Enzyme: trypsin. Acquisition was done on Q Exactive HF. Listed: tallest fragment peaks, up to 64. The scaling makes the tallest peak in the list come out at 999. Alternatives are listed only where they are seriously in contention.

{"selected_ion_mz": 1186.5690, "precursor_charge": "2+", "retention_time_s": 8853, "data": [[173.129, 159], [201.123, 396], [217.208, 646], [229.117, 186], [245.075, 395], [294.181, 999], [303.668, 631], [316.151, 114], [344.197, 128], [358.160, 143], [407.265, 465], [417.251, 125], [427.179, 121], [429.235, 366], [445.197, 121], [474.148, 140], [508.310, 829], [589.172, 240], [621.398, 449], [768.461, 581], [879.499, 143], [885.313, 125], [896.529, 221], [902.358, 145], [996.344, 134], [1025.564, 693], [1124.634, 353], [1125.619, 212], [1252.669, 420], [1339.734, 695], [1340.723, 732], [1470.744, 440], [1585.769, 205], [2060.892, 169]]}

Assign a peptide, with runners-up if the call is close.
LSLDEDNDMSQVEQFLTIFK (confidence 99%)

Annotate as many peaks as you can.
173.129 is a2; 201.123 is b2; 229.117 is internal LD; 245.075 is internal DE; 294.181 is y2; 316.151 is internal SLD; 358.160 is internal LDE; 407.265 is y3; 429.235 is b4; 474.148 is internal DEDN; 508.310 is y4; 621.398 is y5; 768.461 is y6; 879.499 is y7-NH3; 896.529 is y7; 902.358 is b8; 1025.564 is y8; 1124.634 is y9; 1252.669 is y10; 1339.734 is y11; 1470.744 is y12; 1585.769 is y13

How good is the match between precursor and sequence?
Theory gives m/z 1186.5699; the error is then -0.8 ppm.

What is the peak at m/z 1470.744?
m/z 1470.744 represents y12, namely the last 12 residues (MSQVEQFLTIFK), charge 1+.

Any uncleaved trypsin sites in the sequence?
No site was missed.